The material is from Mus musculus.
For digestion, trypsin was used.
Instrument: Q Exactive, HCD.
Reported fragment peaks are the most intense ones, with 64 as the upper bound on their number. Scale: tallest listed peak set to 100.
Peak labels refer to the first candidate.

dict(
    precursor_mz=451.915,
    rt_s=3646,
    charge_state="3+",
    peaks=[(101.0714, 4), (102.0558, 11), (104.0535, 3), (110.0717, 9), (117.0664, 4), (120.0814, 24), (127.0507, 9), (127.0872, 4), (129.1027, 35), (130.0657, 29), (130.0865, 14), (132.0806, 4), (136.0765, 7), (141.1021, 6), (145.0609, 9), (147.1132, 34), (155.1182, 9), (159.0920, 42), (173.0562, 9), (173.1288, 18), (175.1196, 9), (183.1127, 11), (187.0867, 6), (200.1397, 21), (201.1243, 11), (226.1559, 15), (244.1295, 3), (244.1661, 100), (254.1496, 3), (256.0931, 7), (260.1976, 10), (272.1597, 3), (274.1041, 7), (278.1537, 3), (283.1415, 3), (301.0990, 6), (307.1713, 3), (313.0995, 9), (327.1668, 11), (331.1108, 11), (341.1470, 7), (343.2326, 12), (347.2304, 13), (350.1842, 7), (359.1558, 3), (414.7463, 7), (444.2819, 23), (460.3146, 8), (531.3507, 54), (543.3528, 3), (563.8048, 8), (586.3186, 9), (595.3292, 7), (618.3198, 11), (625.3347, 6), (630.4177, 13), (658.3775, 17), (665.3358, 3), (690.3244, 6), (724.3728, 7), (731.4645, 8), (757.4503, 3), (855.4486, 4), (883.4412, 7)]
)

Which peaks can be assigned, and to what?
147.1132 y1
244.1661 y2
343.2326 y3
444.2819 y4
563.8048 y9^2
595.3292 b5
724.3728 b6
129.1027 y1-18
130.0865 y1-17
226.1559 y2-18
307.1713 y5-17^2
200.1397 a2
341.1470 PNE internal
102.0558 immonium E
159.0920 immonium W

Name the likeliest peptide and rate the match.
1. NIRPNEWTVPK (confidence 99%)

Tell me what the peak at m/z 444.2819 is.
Ion y4 is the peak at m/z 444.2819: the last 4 residues (TVPK), charge 1+.

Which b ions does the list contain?
b5 and b6.

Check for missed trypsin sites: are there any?
Count: 0.

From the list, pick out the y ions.
y1, y2, y3, y4 and y9.